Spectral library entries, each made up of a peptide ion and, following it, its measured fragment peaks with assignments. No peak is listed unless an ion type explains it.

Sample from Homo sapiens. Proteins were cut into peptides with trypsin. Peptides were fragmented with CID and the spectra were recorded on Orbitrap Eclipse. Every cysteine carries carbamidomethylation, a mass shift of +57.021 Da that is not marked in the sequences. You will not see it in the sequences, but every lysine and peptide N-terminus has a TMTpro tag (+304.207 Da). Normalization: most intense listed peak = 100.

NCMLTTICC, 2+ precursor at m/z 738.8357
339.076 <43.4> <y2>, 654.245 <10.9> <y5>, 655.258 <2.0> <y5 isotope>, 710.334 <2.7> <b3>, 767.346 <1.8> <y6>, 823.418 <11.9> <b4>, 924.455 <13.8> <b5>, 1007.498 <1.1> <b6-H2O>, 1025.500 <12.2> <b6>, 1120.579 <5.5> <b7-H2O>,
1121.549 <2.0> <b7-NH3>, 1138.585 <100.0> <b7>, 1298.625 <9.0> <b8>
Confidence: 0.99